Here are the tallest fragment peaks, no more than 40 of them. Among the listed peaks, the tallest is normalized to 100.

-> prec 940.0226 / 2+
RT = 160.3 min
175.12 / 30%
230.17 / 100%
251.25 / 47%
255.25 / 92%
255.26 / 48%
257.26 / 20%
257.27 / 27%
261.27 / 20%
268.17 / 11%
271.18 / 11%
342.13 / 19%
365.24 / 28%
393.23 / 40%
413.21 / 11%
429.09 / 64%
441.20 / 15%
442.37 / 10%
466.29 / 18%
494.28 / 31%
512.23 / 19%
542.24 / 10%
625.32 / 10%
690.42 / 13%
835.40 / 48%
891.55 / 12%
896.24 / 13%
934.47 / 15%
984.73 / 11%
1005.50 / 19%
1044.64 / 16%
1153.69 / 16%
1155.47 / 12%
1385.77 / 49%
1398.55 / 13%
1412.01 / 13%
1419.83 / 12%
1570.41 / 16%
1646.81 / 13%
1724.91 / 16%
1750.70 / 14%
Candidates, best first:
#1 (tmt)-YTPEDVAIATVTTLR [99%]
Modified residues: a TMT 6/10/11-plex tag on the N-terminus
Theoretical neutral mass: 1878.0301 Da
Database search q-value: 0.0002
Measured neutral mass: 1878.031 Da
Order not fixed by the main ion series: P3-D5, I8-A9, T10-L14
Peaks accounted for: 175.12 is y1 | 230.17 is cleaved tag | 271.18 is y2-NH3 | 342.13 is int. PED | 365.24 is a1 | 393.23 is b1 | 441.20 is int. PEDV | 466.29 is a2 | 494.28 is b2 | 512.23 is int. PEDVA | 625.32 is int. PEDVAI | 690.42 is y6 | 835.40 is b5 | 934.47 is b6 | 1005.50 is b7 | 1044.64 is y10 | 1385.77 is y13

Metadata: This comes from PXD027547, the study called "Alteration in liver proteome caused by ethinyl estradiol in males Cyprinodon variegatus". Species: Cyprinodon variegatus. Recorded for this sample: run type: fraction series; material: liver; sex: male; TMT mix: 5 ethinyl estradiol 100 ng/L pools and 5 solvent control (DMSO) pools; time: 7 days exposure. Digested with trypsin. Measurements were performed with LTQ Orbitrap Elite as the instrument.